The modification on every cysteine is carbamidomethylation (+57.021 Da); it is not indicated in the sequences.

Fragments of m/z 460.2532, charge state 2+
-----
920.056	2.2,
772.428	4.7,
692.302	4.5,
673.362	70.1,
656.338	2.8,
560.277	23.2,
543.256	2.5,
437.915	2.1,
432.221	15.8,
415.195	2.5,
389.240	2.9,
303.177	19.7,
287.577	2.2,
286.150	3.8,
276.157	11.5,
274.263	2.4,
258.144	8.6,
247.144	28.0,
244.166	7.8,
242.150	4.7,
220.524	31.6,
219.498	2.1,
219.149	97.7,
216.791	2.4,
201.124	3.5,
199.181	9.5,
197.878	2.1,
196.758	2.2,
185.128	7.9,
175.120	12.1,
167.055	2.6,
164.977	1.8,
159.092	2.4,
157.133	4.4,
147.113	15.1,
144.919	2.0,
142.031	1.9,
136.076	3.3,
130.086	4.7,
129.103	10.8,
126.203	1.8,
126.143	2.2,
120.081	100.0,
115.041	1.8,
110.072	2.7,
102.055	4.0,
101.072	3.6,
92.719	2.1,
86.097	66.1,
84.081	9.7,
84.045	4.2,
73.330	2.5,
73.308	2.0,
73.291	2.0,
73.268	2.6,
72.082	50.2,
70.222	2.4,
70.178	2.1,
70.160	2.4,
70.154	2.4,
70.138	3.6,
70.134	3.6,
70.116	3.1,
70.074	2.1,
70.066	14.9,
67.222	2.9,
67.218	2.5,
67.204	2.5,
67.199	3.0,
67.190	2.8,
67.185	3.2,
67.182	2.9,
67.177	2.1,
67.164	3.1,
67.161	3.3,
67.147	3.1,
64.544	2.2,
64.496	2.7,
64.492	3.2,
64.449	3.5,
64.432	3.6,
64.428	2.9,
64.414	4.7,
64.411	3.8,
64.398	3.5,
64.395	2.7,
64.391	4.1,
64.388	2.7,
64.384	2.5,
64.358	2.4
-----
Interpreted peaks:
m/z 175.120: y1
m/z 303.177: y2
m/z 432.221: y3
m/z 560.277: y4
m/z 673.362: y5
m/z 772.428: y6
m/z 247.144: b2
m/z 286.150: y2-NH3
m/z 415.195: y3-NH3
m/z 543.256: y4-NH3
m/z 656.338: y5-NH3
m/z 219.149: a2
m/z 242.150: internal LQ
m/z 72.082: immonium V
m/z 84.045: immonium E-H2O
m/z 86.097: immonium L/I
m/z 101.072: immonium Q
m/z 102.055: immonium E
m/z 120.081: immonium F
Best match: FVLQEQR
Posterior probability: 0.99
Not ruled out: none
Calculated monoisotopic mass: 918.4923 Da
Precursor error: -0.5 ppm
Share of listed intensity explained: 64%
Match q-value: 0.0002
Source protein: Fructose-1,6-bisphosphatase isozyme 2 (Fbp, A0A0U1RVK6)
Measured neutral mass: 918.492 Da

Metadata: Species of origin: Drosophila melanogaster. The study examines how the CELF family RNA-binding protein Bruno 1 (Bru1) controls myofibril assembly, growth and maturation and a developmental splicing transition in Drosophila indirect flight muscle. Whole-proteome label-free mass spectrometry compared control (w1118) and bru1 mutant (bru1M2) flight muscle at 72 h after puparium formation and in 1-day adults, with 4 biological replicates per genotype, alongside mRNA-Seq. The sample: material: flight muscle. Enzyme: trypsin. Spectra from Q Exactive HF, fragmentation method HCD.